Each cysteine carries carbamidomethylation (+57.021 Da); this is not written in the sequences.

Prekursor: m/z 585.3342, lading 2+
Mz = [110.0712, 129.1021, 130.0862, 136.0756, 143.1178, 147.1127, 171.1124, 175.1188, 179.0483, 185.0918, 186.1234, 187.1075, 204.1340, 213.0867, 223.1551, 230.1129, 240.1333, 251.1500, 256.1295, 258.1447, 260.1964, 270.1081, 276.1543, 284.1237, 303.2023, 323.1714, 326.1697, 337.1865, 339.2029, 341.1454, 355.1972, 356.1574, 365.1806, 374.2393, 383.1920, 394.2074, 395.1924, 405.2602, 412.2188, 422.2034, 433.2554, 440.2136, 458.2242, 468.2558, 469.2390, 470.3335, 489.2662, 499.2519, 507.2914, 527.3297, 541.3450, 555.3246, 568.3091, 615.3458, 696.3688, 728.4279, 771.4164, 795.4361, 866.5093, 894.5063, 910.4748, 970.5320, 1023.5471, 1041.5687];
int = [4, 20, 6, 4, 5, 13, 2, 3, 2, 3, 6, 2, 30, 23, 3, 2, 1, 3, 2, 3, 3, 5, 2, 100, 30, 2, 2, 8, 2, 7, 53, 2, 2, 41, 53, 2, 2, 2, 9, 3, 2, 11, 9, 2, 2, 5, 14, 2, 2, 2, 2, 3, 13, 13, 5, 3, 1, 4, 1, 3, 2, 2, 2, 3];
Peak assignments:
m/z 147.11: y1 +K
m/z 260.20: y2 +L
m/z 374.24: y3 +N
m/z 615.35: y6 +PSG
m/z 728.43: y7 +L
m/z 970.53: y9 +NQ
m/z 1041.57: y10 +A
m/z 555.32: b5
m/z 910.47: b9
m/z 129.10: y1-H2O
m/z 130.09: y1-NH3
m/z 527.33: a5
Interpretation: KANQLPSGNLK
P(correct): 99%
Mods: none | Elemental formula: C50H88N16O16 | Theoretical neutral mass: 1168.6564 Da | Bond coverage: 7 of 10 | Neutral mass: 1168.654 Da | Order not fixed by the main ion series: N3-Q4, P6-G8

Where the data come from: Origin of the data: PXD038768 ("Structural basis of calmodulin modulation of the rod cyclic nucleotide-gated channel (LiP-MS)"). The sample was prepared from Bos taurus. Recorded for this sample: material: rod outer segment membranes. Protease: trypsin. Fragmentation was carried out by HCD, with Orbitrap Exploris 480 as the instrument.